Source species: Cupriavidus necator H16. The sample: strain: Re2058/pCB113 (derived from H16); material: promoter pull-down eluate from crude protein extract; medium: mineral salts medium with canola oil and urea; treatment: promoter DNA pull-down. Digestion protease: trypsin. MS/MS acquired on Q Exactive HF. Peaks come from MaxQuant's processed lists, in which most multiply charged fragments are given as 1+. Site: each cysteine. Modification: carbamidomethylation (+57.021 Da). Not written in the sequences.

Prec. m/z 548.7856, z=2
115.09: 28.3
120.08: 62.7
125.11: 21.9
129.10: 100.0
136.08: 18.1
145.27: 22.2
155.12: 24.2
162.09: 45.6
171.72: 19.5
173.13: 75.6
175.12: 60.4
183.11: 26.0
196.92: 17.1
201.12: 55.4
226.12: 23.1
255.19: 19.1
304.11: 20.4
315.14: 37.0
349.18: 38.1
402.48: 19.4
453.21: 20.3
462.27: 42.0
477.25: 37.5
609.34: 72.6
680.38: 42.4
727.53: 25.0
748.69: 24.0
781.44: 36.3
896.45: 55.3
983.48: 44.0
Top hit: LSDTAFLSSR
Estimated confidence: very high
Modified residues: none
Monoisotopic mass: 1095.5560 Da
Error: +0.6 ppm
Explained intensity: 52%
Cleavages seen: 7 of 9
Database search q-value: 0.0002
Residues the ladder does not order: D3-T4
Fragment annotation: 175.12: y1+, 349.18: y3+, 462.27: y4+, 609.34: y5+, 680.38: y6+, 896.45: y8+, 983.48: y9+, 201.12: b2+, 183.11: b2-H2O+, 173.13: a2+, 304.11: int(SDT), 120.08: Imm-F